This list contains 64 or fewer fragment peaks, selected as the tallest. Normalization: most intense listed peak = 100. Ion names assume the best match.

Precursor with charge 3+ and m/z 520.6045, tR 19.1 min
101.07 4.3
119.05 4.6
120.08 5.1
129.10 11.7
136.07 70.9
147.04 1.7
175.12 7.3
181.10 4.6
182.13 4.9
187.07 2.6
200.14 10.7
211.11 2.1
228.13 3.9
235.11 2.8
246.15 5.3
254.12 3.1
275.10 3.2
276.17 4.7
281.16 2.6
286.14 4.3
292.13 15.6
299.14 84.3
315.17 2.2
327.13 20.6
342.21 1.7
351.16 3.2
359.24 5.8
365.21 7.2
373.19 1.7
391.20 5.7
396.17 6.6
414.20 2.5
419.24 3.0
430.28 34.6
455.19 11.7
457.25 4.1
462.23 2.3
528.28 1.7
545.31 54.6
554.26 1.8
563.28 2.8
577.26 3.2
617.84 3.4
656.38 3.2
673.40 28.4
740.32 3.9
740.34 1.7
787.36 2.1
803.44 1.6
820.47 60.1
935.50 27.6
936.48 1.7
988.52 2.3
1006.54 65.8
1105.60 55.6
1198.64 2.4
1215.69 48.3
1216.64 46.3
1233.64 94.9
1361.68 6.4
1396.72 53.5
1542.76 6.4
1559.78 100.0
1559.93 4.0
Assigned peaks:
175.12 y1 +R
246.15 y2 +A
359.24 y3 +L
430.28 y4 +A
545.31 y5 +D
673.40 y6 +K
820.47 y7 +F
935.50 y8 +D
1006.54 y9 +A
1105.60 y10 +V
1233.64 y11 +Q
1396.72 y12 +Y
327.13 b2 +YY
455.19 b3 +Q
554.26 b4 +V
740.32 b6 +AD
342.21 y3-NH3
528.28 y5-NH3
656.38 y6-NH3
803.44 y7-NH3
988.52 y9-H2O
1216.64 y11-NH3
299.14 a2
1559.78 parent
187.07 internal AD
200.14 internal QV-CO
228.13 internal QV
276.17 internal FK
286.14 internal VAD
292.13 internal YQ
315.17 internal KDA
391.20 internal YQV
414.20 internal QVAD
462.23 internal YQVA
101.07 immonium Q
120.08 immonium F
136.07 immonium Y
Best hit: YYQVADFKDALAR
Match confidence: near certain, 99%
Molecular formula: C72H106N18O21
Calculated monoisotopic mass: 1558.7780 Da
Backbone bonds with an ion: 12 of 12
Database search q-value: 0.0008
Neutral mass: 1558.792 Da

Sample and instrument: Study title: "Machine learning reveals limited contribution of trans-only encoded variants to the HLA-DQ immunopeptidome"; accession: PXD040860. The biological source of the sample is Homo sapiens. Conditions of this sample: run type: fraction series; strain: IHW09061; material: HLA-homozygous B lymphoblastoid cells; medium: RPMI with 15% fetal bovine serum and sodium pyruvate; extract: HLA-DQ-bound peptides (SPVL3 antibody affinity eluate); fraction: RP-HPLC fraction 21. The spectra come from peptides that were not subjected to protease digestion. MS/MS acquired on TripleTOF 5600.